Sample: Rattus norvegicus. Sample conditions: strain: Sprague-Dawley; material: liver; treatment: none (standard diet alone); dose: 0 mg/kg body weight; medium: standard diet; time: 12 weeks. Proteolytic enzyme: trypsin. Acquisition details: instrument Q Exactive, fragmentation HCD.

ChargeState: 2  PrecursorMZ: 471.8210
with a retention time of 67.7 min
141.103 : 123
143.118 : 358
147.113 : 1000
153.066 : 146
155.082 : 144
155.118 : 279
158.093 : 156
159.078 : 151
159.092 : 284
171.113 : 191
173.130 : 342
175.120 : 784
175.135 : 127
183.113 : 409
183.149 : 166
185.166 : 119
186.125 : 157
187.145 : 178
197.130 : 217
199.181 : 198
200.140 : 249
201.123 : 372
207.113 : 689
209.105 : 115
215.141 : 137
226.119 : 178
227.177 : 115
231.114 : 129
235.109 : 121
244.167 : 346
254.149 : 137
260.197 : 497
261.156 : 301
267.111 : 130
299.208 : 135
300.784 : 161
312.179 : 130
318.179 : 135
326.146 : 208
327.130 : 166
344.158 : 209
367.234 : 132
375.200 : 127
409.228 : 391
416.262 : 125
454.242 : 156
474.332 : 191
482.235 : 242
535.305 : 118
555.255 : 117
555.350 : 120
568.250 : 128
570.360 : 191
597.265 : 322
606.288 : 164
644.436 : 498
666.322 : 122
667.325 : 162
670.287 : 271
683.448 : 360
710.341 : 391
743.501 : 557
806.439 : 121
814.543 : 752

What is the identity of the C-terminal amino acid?
That is lysine (K).

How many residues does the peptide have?
A total of 9 residues.

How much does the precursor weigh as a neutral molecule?
In daltons, 941.627, from (m/z − 1.00728) × 2.

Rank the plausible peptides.
KAVGITLIK
Estimated probability: 0.99
Next best: none

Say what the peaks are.
* 147.113 = y1
* 183.113 = b2-NH3
* 200.140 = b2
* 260.197 = y2
* 299.208 = b3
* 474.332 = y4
* 570.360 = b6
* 644.436 = y6
* 683.448 = b7
* 743.501 = y7
* 814.543 = y8